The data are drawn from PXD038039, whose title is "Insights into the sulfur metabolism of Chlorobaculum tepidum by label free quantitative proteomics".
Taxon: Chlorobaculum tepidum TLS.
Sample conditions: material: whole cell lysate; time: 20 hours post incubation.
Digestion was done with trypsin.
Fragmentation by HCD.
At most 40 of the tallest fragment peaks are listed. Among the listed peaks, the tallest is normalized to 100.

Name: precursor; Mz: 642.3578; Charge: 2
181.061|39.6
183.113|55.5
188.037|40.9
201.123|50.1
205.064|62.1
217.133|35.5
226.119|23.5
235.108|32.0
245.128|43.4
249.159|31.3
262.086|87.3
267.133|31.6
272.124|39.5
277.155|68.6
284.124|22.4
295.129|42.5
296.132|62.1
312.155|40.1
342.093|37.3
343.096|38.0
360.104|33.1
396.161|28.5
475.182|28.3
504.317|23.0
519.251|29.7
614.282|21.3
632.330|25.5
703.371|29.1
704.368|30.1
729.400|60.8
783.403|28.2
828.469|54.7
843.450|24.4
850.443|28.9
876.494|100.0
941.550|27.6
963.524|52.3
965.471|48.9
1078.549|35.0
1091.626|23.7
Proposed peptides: {"GVDALVNNVINR": "strong, 90%"}
Modifications: none
Calculated mass: 1282.6993 Da
Precursor mass error: +1.3 ppm
Share of listed intensity explained: 13%
Cleavages seen: 5 of 11
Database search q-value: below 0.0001
Protein match: Sulfite reductase, dissimilatory-type, alpha subunit (dsrA-1, Q8K5E9)
Location: 269-280
Species: Chlorobaculum tepidum
Explained peaks:
m/z 729.400: y6
m/z 828.469: y7
m/z 272.124: b3
m/z 783.403: b8
m/z 941.550: y8